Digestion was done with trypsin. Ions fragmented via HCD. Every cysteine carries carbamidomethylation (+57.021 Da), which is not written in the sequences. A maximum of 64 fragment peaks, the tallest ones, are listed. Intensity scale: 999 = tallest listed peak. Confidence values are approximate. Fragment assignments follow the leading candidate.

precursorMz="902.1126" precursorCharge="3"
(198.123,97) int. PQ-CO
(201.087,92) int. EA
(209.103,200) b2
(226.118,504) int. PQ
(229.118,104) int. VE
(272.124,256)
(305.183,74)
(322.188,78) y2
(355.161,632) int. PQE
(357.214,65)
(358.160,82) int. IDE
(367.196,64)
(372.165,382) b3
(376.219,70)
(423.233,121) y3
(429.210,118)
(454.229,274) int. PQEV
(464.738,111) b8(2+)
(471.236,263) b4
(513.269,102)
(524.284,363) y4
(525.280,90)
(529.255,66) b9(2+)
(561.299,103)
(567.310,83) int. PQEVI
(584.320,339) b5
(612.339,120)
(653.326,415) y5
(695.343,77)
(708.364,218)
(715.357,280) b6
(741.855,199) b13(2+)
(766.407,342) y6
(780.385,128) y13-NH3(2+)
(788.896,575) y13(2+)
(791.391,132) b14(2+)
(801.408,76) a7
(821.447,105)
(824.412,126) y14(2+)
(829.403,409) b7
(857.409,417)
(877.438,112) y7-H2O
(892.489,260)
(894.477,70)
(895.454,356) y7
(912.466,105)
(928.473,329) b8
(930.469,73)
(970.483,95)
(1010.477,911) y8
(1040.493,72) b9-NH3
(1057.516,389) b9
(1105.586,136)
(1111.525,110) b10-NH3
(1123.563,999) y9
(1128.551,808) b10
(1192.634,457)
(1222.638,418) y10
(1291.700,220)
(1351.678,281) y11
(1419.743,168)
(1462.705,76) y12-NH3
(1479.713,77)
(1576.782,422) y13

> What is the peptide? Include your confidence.
AHYVLMNVEAPQEVIDELETTFR (prob. 99%)

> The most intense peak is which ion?
What appears at m/z 1123.563 is y9, namely the last 9 residues (IDELETTFR), charge 1+.

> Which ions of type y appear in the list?
y2, y3, y4, y5, y6, y7, y8, y9, y10, y11, y13 and y14.

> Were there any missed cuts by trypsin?
No, none.